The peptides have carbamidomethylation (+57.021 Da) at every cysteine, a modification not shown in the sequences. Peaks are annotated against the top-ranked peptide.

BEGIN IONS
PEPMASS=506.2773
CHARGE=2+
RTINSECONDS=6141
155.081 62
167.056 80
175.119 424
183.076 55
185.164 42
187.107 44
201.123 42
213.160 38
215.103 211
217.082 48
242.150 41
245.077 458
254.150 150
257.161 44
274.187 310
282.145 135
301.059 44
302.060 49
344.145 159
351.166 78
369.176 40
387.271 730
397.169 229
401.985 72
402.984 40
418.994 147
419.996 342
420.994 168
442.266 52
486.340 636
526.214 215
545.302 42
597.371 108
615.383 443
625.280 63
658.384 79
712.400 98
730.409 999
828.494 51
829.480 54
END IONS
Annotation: y1 at 175.119; y2 at 274.187; y3 at 387.271; y4 at 486.340; y5 at 615.383; y6 at 730.409; y7 at 829.480; b2 at 183.076; b3 at 282.145; b4 at 397.169; b5 at 526.214; b6 at 625.280; y2-NH3 at 257.161; y5-H2O at 597.371; y6-H2O at 712.400; a2 at 155.081; a3 at 254.150; a4 at 369.176; VL-CO internal at 185.164; VD-CO internal at 187.107; VL internal at 213.160; VD internal at 215.103; DE-CO internal at 217.082; DE internal at 245.077; VDE internal at 344.145
Candidates: {"[Gln->pyro-Glu]-QAVDEVLVR": "confident, 99%"}
Modified residues: cyclisation to pyroglutamate on the N-terminus
Formula: C44H74N12O15
Precursor error: +0.4 ppm
Cleavages seen: 7 of 8
Taxon: Aquifex aeolicus
Precursor neutral mass: 1010.540 Da
Order taken from the database: Q1-A2

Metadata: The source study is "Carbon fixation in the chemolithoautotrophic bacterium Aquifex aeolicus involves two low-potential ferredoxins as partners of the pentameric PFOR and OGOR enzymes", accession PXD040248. Derived from Aquifex aeolicus. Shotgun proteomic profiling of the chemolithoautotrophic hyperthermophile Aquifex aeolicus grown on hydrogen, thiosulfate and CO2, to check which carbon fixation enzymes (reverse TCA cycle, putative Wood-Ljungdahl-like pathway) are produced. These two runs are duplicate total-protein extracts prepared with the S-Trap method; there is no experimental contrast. The protease used was trypsin. MS instrument: Q Exactive | fragmentation: HCD.